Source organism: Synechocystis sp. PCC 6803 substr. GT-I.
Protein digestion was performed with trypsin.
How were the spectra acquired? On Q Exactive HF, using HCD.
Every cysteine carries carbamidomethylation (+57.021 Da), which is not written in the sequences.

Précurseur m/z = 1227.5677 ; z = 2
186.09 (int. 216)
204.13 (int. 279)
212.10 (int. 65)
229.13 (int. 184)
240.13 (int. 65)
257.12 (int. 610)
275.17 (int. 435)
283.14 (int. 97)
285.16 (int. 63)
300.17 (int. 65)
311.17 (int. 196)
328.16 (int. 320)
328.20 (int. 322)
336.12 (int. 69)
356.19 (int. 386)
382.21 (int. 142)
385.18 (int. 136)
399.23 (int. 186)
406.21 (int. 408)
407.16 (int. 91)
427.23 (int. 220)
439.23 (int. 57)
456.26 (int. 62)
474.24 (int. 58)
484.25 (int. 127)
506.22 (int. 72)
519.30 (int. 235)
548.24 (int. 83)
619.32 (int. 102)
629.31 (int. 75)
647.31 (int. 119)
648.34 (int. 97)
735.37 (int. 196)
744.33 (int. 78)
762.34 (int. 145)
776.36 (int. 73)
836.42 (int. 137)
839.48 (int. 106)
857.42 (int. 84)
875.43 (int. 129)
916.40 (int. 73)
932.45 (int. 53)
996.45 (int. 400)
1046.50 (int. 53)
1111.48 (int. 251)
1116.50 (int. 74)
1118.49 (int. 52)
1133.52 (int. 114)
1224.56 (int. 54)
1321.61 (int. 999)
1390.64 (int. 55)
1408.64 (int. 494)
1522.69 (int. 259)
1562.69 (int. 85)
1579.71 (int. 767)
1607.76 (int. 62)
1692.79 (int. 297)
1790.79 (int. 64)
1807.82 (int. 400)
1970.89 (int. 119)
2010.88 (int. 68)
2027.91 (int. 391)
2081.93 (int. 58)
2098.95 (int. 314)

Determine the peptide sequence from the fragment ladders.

The neutral mass of the precursor (m/z 1227.5677, 2+) is 2453.121 Da.

y-ion series, C-terminus onward, starting at 19.018 (water plus a proton):
y2 204.13: +185.11 = a mass that would fit G + K
y3 275.17: +71.04 = A
y4 406.21: +131.04 = M
y5 519.30: +113.09 = L/I
y6 648.34: +129.04 = E
y7 735.37: +87.03 = S
y8 836.42: +101.05 = T
y9 996.45: +160.03 = C(+57.02)
y10 1111.48: +115.03 = D
y11 1224.56: +113.08 = L/I
y12 1321.61: +97.05 = P
y13 1408.64: +87.03 = S
y14 1522.69: +114.05 = N
y15 1579.71: +57.02 = G
y16 1692.79: +113.08 = L/I
y17 1807.82: +115.03 = D
y18 1970.89: +163.07 = Y
y19 2027.91: +57.02 = G
y20 2098.95: +71.04 = A
The last y ion falls 355.18 short of MH+, which corresponds to unidentified residues

The b series is read from the N-terminus and starts from a proton (1.007):
b? 186.09: +185.08 = a mass that would fit A + N, or G + Q
b? 257.12: +71.03 = A
b? 356.19: +99.07 = V
b? 427.23: +71.04 = A
b? 484.25: +57.02 = G
b? 647.31: +163.06 = Y
b? 762.34: +115.03 = D
b? 875.43: +113.09 = L/I
b? 932.45: +57.02 = G
b? 1046.50: +114.05 = N
b? 1133.52: +87.02 = S

So far the sequence reads [185.08 Da]AVAGYDLGNSPLDCTSELMA[185.11 Da], with masses in place of the unread parts. I and L are not distinguished.

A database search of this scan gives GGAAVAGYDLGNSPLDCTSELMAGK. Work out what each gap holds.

Gap 185.08 -> GGA (185.080)
Gap 185.11 -> GK (185.116)
The peptide's calculated mass is 2453.120 Da.

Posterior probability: 99%
Fragment ions: b3 at 186.09 | y2 at 204.13 | a4 at 229.13 | b4 at 257.12 | y3 at 275.17 | internal LGN at 285.16 | a5 at 328.20 | internal GYD at 336.12 | b5 at 356.19 | a6 at 399.23 | y4 at 406.21 | internal AGYD at 407.16 | b6 at 427.23 | a7 at 456.26 | b7 at 484.25 | y5 at 519.30 | a8 at 619.32 | b8-H2O at 629.31 | b8 at 647.31 | y6 at 648.34 | y7 at 735.37 | b9-H2O at 744.33 | b9 at 762.34 | y8 at 836.42 | b10-H2O at 857.42 | b10 at 875.43 | b11 at 932.45 | y9 at 996.45 | b12 at 1046.50 | y10 at 1111.48 | b13-NH3 at 1116.50 | b13 at 1133.52 | y11 at 1224.56 | y12 at 1321.61 | y13-H2O at 1390.64 | y13 at 1408.64 | y14 at 1522.69 | y15-NH3 at 1562.69 | y15 at 1579.71 | y16 at 1692.79 | y17-NH3 at 1790.79 | y17 at 1807.82 | y18 at 1970.89 | y19-NH3 at 2010.88 | y19 at 2027.91 | y20-NH3 at 2081.93 | y20 at 2098.95